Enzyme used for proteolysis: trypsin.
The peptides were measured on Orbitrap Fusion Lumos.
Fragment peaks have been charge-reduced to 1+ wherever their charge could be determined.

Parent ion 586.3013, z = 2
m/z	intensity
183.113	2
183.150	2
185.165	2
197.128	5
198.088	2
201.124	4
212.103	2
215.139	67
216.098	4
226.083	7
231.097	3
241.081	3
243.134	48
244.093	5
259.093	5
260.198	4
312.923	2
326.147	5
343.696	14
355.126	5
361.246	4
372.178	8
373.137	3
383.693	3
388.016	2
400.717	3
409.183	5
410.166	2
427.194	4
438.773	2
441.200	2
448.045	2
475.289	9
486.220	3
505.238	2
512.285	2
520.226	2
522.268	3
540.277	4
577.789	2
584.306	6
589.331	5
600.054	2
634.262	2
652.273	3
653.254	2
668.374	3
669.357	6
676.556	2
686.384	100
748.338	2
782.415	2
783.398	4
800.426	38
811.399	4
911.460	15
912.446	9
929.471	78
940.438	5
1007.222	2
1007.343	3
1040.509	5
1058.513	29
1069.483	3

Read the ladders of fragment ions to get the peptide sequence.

The precursor sits at m/z 586.3013 with charge 2+, so the neutral mass is 1170.588 Da.

y ladder (C-terminus first), start = water + proton (19.018):
y2 260.198: +241.180 = a gap that fits K + L/I (order open)
y3 361.246: +101.048 = T
y4 475.289: +114.043 = N
y5 589.331: +114.042 = N
y6 686.384: +97.053 = P
y7 800.426: +114.042 = N
y8 929.471: +129.045 = E
y9 1058.513: +129.042 = E
What is left from the last y ion to MH+: 113.08 = L/I

b ladder from the N-terminus, baseline proton = 1.007:
b2 243.134: +242.127 = a gap that fits E + L/I, or K + N (order open)
b3 372.178: +129.044 = E
b4 486.220: +114.042 = N

From these steps alone: LEENPNNT<gap 241.180>. L is written for L/I.

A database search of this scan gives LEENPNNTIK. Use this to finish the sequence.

The gap of 241.180 is IK, calculated 241.179.
Its calculated mass is 1170.588 Da, and the precursor gives 1170.588.

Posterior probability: 0.99
What each peak is: y2 +IK 260.20, y3 +T 361.25, y4 +N 475.29, y5 +N 589.33, y6 +P 686.38, y6(2+) 343.70, y7 +N 800.43, y7(2+) 400.72, y8 +E 929.47, y9 +E 1058.51, b2 +LE 243.13, b3 +E 372.18, b4 +N 486.22, y6-H2O 668.37, y6-NH3 669.36, y7-H2O 782.42, y7-NH3 783.40, y8-H2O 911.46, y8-NH3 912.45, y9-H2O 1040.51, a2 215.14, p-NH3(2+) 577.79, int(NT-H2O) 198.09, int(NP) 212.10, int(NT) 216.10, int(EN-H2O) 226.08, int(EE-CO) 231.10, int(EE-H2O) 241.08, int(EN) 244.09, int(EE) 259.09, int(NPN) 326.15, int(EEN-H2O) 355.13, int(EEN) 373.14, int(PNNT) 427.19, int(PNNTI) 540.28